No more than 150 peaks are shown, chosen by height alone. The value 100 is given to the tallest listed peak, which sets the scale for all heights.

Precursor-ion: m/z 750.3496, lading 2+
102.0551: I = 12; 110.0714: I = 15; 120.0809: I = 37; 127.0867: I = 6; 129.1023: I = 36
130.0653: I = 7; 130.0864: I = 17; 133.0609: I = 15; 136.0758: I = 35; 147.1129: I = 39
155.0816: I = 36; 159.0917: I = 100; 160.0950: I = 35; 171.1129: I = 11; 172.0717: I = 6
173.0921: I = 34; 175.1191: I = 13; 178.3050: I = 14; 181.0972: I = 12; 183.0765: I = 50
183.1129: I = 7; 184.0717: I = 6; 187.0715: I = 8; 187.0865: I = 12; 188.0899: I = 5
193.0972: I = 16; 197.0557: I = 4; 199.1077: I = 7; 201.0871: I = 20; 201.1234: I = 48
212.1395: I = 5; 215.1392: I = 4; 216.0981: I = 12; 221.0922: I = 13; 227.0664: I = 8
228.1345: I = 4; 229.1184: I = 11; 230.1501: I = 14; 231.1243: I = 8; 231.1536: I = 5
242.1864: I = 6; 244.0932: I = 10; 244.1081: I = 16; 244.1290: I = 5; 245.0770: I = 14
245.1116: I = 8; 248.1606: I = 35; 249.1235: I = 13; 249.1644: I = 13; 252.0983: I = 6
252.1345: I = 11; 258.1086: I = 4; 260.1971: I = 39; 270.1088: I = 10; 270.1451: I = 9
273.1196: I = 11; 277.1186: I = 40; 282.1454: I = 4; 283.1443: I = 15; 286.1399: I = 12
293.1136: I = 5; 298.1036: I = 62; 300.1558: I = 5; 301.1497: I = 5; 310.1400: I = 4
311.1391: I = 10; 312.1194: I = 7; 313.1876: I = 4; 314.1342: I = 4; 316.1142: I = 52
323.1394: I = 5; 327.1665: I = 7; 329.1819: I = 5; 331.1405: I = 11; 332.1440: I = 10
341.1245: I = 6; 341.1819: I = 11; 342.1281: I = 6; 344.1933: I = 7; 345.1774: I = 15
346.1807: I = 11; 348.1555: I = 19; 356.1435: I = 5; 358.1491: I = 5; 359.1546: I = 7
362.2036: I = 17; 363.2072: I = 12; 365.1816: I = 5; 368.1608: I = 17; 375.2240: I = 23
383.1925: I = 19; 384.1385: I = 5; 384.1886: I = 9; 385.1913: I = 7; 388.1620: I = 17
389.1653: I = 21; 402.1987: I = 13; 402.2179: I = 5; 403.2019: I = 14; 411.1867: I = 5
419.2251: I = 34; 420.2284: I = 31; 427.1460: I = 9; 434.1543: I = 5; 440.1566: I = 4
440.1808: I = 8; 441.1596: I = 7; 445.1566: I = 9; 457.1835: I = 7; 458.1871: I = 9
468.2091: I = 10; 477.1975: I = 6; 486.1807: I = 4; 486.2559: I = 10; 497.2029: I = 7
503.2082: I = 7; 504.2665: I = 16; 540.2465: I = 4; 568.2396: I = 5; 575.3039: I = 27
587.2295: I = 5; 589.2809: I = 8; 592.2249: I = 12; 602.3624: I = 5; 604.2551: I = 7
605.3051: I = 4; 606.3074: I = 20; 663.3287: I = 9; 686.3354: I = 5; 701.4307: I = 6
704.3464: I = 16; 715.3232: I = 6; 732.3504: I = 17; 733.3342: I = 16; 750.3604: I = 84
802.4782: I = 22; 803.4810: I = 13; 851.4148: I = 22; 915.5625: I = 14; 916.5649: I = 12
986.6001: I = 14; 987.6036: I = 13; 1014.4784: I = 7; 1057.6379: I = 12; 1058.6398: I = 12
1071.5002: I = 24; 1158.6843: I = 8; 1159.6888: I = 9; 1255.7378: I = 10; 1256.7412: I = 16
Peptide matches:
1. EADIGYFEAEDLK, almost certain
Molecular formula: C67H98N14O25
Calculated monoisotopic mass: 1498.6828 Da
Mass error: +1.3 ppm
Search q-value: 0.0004
Source protein: Transferrin-like domain-containing protein (O3P69_000894, A0AAW0UVA1)
Position in protein: 118-130
Protein's organism: Scylla paramamosain
Residues whose order the peaks leave open: E1-A2
Peak labels: [(147.1129, "y1"), (260.1971, "y2"), (375.2240, "y3"), (504.2665, "y4"), (575.3039, "y5"), (704.3464, "y6"), (851.4148, "y7"), (1014.4784, "y8"), (1071.5002, "y9"), (201.0871, "b2"), (316.1142, "b3"), (129.1023, "y1-H2O"), (130.0864, "y1-NH3"), (242.1864, "y2-H2O"), (486.2559, "y4-H2O"), (686.3354, "y6-H2O"), (183.0765, "b2-H2O"), (298.1036, "b3-H2O"), (411.1867, "b4-H2O"), (468.2091, "b5-H2O"), (102.0551, "a1"), (173.0921, "a2"), (286.1399, "int. DIG"), (300.1558, "int. ADI"), (348.1555, "int. FEA"), (368.1608, "int. GYF"), (440.1808, "int. YFE"), (445.1566, "int. EAED"), (477.1975, "int. FEAE"), (497.2029, "int. GYFE"), (120.0809, "immonium F"), (136.0758, "immonium Y")]
Probable co-eluting peptide: DQPTAAITVQIVSR/2 at m/z 749.91, with y1 175.1191, b2 244.0932, y5 602.3624, y6 701.4307, y7 802.4782, y8 915.5625, y9 986.6001, y10 1057.6379, y11 1158.6843, y12 1255.7378

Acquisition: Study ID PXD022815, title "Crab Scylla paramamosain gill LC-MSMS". Sample origin: Scylla paramamosain. The protein sample was treated with trypsin for digestion. Measured on Orbitrap Fusion Lumos (HCD).